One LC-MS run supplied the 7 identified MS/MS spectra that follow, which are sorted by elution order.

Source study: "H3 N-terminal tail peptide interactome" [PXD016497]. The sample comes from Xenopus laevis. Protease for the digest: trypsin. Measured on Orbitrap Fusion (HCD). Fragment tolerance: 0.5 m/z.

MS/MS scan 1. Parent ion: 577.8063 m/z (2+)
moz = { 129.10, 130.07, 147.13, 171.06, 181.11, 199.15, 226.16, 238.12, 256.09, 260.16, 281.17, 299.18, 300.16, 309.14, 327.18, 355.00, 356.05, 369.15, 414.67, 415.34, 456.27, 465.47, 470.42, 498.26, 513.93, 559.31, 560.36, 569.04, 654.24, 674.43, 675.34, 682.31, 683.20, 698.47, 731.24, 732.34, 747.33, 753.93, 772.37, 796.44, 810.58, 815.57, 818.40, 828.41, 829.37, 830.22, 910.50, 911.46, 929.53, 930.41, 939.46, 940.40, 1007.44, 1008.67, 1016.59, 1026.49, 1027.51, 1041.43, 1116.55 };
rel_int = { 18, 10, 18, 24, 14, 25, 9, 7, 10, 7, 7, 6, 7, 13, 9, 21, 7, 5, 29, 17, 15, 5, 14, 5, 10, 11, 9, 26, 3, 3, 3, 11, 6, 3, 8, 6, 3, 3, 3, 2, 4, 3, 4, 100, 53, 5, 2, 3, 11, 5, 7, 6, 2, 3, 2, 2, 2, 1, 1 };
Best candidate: AGPTPGDVEAIK
Match confidence: 0.99
Matched intensity: 57%
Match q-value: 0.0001
Species: Xenopus laevis
Annotation: y(1)+ (147.13) | y(2)+ (260.16) | y(5)+ (559.31) | y(6)+ (674.43) | y(8)+ (828.41) | y(8)++ (414.67) | y(9)+ (929.53) | y(9)++ (465.47) | y(10)+ (1026.49) | y(10)++ (513.93) | b(2)+ (129.10) | b(3)+ (226.16) | b(4)+ (327.18) | y(8)-H2O+ (810.58) | y(9)-H2O+ (911.46) | y(9)-H2O++ (456.27) | b(4)-H2O+ (309.14) | a(4)+ (299.18) | a(9)+ (796.44) | precursor-H2O++ (569.04) | y(8)+ 13C (829.37) | y(9)+ 13C (930.41)

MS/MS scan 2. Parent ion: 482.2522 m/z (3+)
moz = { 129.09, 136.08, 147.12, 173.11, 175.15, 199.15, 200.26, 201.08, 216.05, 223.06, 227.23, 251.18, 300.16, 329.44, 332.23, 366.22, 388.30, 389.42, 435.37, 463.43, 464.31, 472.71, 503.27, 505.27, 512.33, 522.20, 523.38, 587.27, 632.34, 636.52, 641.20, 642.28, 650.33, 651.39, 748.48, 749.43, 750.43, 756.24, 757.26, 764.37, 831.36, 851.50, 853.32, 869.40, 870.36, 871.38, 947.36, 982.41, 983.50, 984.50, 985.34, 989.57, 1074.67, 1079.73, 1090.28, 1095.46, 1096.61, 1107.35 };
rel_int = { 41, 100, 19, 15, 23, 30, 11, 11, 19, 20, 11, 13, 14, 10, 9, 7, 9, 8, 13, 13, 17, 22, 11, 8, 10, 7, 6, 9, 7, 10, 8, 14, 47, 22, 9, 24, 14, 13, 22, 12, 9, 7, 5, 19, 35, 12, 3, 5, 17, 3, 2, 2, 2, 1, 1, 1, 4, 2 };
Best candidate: YSVLILDEAHER
Match confidence: 0.98
Matched intensity: 32%
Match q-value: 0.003
Annotation: y(1)+ (175.15) | y(4)+ (512.33) | y(6)+ (756.24) | y(7)+ (869.40) | y(7)++ (435.37) | y(8)+ (982.41) | y(9)+++ (366.22) | b(2)+ (251.18) | b(9)++ (503.27) | y(7)-H2O+ (851.50) | y(11)-H2O++ (632.34) | b(3)-H2O+ (332.23) | a(2)+ (223.06) | y(5)+ or y(11)++ (641.20) | Y immonium (136.08)

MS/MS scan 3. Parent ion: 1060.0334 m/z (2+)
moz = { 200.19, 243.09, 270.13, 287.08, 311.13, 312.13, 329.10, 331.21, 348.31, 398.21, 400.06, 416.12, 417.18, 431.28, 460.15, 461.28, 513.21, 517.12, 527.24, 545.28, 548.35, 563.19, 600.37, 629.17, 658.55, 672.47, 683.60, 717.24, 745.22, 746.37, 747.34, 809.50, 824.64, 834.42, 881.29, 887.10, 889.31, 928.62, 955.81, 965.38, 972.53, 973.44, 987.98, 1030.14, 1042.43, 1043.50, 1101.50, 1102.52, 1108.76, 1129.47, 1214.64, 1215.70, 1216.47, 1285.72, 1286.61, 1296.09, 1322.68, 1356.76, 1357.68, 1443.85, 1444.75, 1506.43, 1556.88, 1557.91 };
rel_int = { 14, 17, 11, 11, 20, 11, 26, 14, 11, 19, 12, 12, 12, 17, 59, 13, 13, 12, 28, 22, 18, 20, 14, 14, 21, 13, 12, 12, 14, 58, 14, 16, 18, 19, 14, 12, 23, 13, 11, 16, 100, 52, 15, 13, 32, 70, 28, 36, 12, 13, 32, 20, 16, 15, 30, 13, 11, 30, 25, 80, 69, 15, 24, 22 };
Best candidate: EAQSFISAAIEPETGKPSEK
Match confidence: 0.99
Matched intensity: 54%
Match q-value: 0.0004
Species: Xenopus laevis
Annotation: y(4)+ (460.15) | y(7)+ (746.37) | y(9)+ (972.53) | y(10)+ (1101.50) | y(11)+ (1214.64) | y(12)+ (1285.72) | y(13)+ (1356.76) | y(14)+ (1443.85) | y(15)+ (1556.88) | b(3)+ (329.10) | b(4)+ (416.12) | b(5)+ (563.19) | b(8)+ (834.42) | b(3)-H2O+ (311.13) | b(4)-H2O+ (398.21) | b(5)-H2O+ (545.28) | b(7)-H2O+ (745.22) | b(11)-H2O+ (1129.47) | y(4)+ 13C (461.28) | y(7)+ 13C (747.34) | y(9)+ 13C (973.44) | y(11)+ 13C (1215.70) | y(13)+ 13C (1357.68) | y(14)+ 13C (1444.75) | y(15)+ 13C (1557.91)

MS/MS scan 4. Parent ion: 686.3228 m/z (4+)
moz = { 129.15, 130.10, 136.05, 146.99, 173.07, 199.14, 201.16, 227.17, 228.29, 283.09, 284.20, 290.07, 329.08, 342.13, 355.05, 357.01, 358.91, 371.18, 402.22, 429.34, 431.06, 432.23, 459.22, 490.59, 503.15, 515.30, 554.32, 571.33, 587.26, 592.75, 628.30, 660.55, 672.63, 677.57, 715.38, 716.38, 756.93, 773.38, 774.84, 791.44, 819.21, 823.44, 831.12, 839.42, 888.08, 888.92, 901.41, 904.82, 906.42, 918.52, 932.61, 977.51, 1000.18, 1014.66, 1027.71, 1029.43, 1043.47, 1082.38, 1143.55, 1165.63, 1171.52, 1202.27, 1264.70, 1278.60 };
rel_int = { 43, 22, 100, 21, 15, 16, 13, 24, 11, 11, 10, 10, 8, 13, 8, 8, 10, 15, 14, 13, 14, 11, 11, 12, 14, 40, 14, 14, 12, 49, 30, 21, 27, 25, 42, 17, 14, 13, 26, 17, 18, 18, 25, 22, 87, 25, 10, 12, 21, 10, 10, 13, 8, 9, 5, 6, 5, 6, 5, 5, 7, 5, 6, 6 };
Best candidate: QELSFYSIPEFEEWKNNTESHK
Match confidence: 0.90
Matched intensity: 40%
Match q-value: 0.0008
Annotation: y(1)+ (146.99) | y(6)+ (715.38) | y(9)+ (1143.55) | y(12)++ (774.84) | y(13)++ (839.42) | y(14)++ (888.08) | y(14)+++ (592.75) | b(16)++ (1014.66) | y(1)-H2O+ (129.15) | b(5)-H2O+ (587.26) | y(3)+ or b(3)+ (371.18) | b(13)-H2O++ or y(19)+++ (791.44) | Y immonium (136.05) | y(6)+ 13C (716.38)

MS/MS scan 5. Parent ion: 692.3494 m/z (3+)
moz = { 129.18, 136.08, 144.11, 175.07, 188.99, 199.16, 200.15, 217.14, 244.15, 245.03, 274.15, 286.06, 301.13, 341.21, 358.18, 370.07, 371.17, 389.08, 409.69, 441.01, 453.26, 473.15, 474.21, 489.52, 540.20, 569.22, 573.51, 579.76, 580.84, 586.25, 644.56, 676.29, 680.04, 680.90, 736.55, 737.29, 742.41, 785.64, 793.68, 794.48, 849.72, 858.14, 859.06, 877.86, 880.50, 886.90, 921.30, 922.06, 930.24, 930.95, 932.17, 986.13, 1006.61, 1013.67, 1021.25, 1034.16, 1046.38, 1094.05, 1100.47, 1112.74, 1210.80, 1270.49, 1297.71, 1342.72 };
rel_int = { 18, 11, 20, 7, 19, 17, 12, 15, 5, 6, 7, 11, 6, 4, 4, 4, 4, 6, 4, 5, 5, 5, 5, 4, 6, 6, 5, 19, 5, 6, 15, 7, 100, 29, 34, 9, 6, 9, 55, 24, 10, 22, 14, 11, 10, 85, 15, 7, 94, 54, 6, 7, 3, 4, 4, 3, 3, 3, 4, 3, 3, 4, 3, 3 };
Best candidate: DTSGENIAESLVAEGLASRR
Match confidence: 0.99
Matched intensity: 59%
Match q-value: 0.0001
Annotation: y(1)+ (175.07) | y(11)++ (579.76) | y(13)++ (680.04) | y(14)++ (736.55) | y(15)++ (793.68) | y(16)++ (858.14) | y(17)++ (886.90) | y(18)++ (930.24) | b(2)+ (217.14) | b(15)++ (737.29) | b(2)-H2O+ (199.16) | b(3)-H2O+ (286.06) | b(6)-H2O+ (586.25) | b(11)-NH3+ (1100.47) | a(2)+ (188.99) | y(12)++ or b(13)++ (644.56) | y(17)-H2O++ or y(17)-NH3++ (877.86) | y(18)-H2O++ or y(18)-NH3++ (921.30)

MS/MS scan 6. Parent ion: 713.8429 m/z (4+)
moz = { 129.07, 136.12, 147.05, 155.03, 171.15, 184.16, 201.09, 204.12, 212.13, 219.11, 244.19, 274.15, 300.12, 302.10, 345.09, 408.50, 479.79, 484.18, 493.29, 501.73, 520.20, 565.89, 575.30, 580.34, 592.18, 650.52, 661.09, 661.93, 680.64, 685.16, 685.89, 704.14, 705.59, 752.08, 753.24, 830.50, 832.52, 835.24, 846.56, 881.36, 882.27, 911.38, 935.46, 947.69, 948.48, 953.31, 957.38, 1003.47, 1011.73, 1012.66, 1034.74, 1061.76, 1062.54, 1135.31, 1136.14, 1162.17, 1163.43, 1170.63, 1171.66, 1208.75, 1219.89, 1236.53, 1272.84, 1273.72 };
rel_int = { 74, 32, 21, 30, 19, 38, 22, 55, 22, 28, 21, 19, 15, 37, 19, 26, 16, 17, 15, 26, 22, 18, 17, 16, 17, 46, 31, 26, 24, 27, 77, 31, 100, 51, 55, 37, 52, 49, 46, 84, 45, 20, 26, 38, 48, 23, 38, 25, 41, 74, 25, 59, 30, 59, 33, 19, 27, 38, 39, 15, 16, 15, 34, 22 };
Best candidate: NPPGFAFVEFEDTRDAEDAVRGLDGK
Match confidence: 0.90
Matched intensity: 33%
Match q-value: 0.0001
Annotation: y(1)+ (147.05) | y(2)+ (204.12) | y(8)++ (408.50) | y(11)++ (565.89) | y(14)++ (752.08) | y(14)+++ (501.73) | y(17)++ (947.69) | y(18)++ (1011.73) | y(19)++ (1061.76) | y(20)++ (1135.31) | y(21)++ (1170.63) | y(23)++ (1272.84) | y(24)+++ (881.36) | b(2)+ (212.13) | b(8)+ (830.50) | y(1)-H2O+ (129.07) | a(2)+ (184.16)

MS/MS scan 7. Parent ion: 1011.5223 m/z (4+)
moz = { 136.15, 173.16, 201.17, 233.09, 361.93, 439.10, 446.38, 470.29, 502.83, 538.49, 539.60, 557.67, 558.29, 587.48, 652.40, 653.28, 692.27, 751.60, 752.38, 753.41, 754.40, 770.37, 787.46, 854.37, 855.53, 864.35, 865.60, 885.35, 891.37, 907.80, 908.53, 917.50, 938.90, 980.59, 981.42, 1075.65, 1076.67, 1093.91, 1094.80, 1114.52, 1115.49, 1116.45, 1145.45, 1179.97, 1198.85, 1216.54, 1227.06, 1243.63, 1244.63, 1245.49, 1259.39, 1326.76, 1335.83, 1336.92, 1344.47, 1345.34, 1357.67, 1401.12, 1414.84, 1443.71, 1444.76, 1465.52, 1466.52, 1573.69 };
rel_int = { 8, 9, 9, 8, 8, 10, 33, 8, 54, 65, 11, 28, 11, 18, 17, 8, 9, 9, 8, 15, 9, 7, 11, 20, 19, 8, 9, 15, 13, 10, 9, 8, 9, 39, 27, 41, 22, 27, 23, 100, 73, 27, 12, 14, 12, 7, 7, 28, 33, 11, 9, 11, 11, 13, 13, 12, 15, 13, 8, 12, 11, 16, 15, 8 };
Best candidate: HGIRNSLLLAPMPTASTAQILGNNESIEPYTSNIYTR
Match confidence: 0.99
Matched intensity: 55%
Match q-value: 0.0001
Annotation: y(3)+ (439.10) | y(6)+ (753.41) | y(7)+ (854.37) | y(9)+ (1114.52) | y(10)+ (1243.63) | y(12)+ (1443.71) | b(8)++ (446.38) | b(9)++ (502.83) | b(10)+ (1075.65) | b(10)++ (538.49) | b(12)++ (652.40) | b(14)++ (751.60) | b(19)++ (980.59) | b(21)++ (1093.91) | b(26)++ (1344.47) | b(27)++ (1401.12) | b(28)++ (1465.52) | Y immonium (136.15) | y(6)+ 13C (754.40) | b(10)+ 13C (1076.67) | y(9)+ 13C (1115.49) | y(12)+ 13C (1444.76)